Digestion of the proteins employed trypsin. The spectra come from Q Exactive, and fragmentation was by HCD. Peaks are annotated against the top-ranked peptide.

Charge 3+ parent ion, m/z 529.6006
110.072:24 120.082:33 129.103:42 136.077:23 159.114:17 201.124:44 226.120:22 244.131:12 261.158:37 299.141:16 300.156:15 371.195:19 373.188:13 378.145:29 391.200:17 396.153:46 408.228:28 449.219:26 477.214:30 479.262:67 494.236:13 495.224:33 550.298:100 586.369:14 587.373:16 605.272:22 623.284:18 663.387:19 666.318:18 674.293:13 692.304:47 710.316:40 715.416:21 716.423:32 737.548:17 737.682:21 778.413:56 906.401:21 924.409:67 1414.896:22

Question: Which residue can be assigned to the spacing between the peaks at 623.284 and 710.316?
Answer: Delta = 87.032; match: serine (S) (residue mass 87.032).

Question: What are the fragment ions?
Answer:
y2	261.16
y3	408.23
y4	479.26
y5	550.30
y6	663.39
y7	778.41
b3	396.15
b4	495.22
b5	623.28
b6	710.32
b8	924.41
y1-H2O	129.10
y2-NH3	244.13
y3-NH3	391.20
b3-H2O	378.15
b4-H2O	477.21
b5-H2O	605.27
b6-H2O	692.30
b8-H2O	906.40
internal-DIA	300.16
internal-DIAA	371.20
internal-EHVQ	494.24
imm. H	110.07
imm. F	120.08

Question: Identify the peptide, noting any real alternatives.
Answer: EEHVQSVDIAAFNK
How sure: 99%
Close rivals: none found

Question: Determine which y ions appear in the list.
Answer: y2, y3, y4, y5, y6 and y7.